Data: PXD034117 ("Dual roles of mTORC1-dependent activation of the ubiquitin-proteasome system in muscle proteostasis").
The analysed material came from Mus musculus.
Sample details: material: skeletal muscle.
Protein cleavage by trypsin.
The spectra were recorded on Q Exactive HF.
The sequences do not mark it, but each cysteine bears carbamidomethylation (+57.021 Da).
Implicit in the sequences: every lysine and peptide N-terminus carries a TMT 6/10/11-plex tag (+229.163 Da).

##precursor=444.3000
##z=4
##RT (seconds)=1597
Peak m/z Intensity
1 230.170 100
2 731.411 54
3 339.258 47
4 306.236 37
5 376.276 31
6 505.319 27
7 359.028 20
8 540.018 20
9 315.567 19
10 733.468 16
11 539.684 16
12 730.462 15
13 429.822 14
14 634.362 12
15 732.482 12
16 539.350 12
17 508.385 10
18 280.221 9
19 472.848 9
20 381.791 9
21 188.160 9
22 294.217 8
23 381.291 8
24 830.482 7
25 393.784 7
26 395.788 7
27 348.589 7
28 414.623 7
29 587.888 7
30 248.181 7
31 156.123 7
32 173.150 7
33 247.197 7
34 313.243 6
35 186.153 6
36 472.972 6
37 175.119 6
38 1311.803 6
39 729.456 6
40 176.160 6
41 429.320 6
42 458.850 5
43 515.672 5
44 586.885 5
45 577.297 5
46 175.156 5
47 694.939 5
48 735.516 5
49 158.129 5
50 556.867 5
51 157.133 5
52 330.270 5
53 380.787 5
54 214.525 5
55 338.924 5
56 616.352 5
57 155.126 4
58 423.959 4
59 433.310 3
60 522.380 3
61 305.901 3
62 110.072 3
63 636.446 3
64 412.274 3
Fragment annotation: 376.276 -> y1, 505.319 -> y2, 634.362 -> y3, 731.411 -> y4, 830.482 -> y5, 294.217 -> b1^2, 472.848 -> b2^2, 315.567 -> b2^3, 522.380 -> b3^2, 348.589 -> b3^3, 423.959 -> b5^3, 616.352 -> y3-H2O, 230.170 -> intact tag
Ranked matches:
  KKVPEEK (fairly confident, 90%)
PTMs: only the fixed ones | Molecular formula: C70[13C]16H148N14[15N]4O20 | Monoisotopic mass: 1773.1535 Da | Backbone bonds with an ion: 6 of 6 | Species: Mus musculus | Observed mass: 1773.171 Da